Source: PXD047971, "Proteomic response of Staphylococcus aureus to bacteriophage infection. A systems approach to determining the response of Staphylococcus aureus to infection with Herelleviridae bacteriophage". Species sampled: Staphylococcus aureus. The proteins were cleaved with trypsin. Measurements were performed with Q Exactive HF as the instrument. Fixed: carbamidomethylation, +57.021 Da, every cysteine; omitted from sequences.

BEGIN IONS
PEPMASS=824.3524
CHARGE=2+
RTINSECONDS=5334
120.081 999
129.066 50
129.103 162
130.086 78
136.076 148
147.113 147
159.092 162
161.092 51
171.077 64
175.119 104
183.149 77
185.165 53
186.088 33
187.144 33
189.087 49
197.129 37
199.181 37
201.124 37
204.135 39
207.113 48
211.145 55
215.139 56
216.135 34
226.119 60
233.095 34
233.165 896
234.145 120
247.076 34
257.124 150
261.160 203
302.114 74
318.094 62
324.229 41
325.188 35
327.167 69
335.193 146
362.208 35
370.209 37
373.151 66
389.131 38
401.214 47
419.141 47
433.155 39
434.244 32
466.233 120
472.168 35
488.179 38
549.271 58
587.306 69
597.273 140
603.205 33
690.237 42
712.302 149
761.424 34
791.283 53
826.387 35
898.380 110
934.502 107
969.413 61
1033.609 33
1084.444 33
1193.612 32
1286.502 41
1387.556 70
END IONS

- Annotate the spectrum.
  147.113,y1
234.145,y2
335.193,y3
466.233,y4
597.273,y5
712.302,y6
898.380,y7
969.413,y8
1084.444,y9
1286.502,y11
1387.556,y12
261.160,b2
362.208,b3
129.103,y1-18
130.086,y1-17
216.135,y2-18
233.165,a2
161.092,internal-TS-28
171.077,internal-TS-18
187.144,internal-IT-28
189.087,internal-TS
197.129,internal-IT-18
215.139,internal-IT
233.095,internal-MT
247.076,internal-DM
302.114,internal-WD
318.094,internal-SDD
373.151,internal-DAW
389.131,internal-SDDA
419.141,internal-TSDD
433.155,internal-WDM
488.179,internal-DDAW
120.081,imm(F)
159.092,imm(W)

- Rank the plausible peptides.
  FITSDDAWDMMTSK (firm)